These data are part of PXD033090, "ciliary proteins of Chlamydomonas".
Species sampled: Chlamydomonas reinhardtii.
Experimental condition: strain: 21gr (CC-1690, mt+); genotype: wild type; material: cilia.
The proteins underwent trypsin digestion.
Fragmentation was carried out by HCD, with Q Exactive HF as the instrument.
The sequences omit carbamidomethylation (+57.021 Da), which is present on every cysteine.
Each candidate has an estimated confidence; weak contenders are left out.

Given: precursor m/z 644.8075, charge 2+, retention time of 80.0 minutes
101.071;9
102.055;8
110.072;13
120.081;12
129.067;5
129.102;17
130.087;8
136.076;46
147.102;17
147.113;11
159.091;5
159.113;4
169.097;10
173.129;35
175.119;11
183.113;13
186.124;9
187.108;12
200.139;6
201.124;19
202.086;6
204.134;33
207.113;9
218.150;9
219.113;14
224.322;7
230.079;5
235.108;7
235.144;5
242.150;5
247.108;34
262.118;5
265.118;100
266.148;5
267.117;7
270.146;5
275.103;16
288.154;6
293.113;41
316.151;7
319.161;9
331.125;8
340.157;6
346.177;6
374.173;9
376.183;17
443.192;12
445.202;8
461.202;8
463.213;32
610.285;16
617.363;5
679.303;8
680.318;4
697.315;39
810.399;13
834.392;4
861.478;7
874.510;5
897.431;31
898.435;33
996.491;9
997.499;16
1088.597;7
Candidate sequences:
1. EYVSLSFSGDGK | 99%
PTMs: none; Precursor mass error: +1.7 ppm; Cleavages seen: 10 of 11; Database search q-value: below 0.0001; Protein: Uncharacterized protein (CHLRE_04g217914v5, A0A2K3DTF4); Residues: 106-117; Species: Chlamydomonas reinhardtii; Observed mass: 1287.600 Da
Annotated peaks:
102.055: a1
120.081: F immonium
129.102: y1-H2O
130.087: y1-NH3
136.076: Y immonium
147.113: y1
173.129: internal SL-CO
183.113: internal SL-H2O
186.124: y2-H2O
187.108: y2-NH3
201.124: internal SL
204.134: y2
207.113: internal SF-CO
230.079: internal GDG
235.108: internal SF
265.118: a2
270.146: internal SLS-H2O
275.103: b2-H2O
288.154: internal SLS
293.113: b2
319.161: y3
340.157: y7-H2O^2
374.173: b3-H2O
376.183: y4
445.202: y5-H2O
461.202: b4-H2O
463.213: y5
610.285: y6
679.303: y7-H2O
697.315: y7
810.399: y8
897.431: y9
898.435: y9 M+1
996.491: y10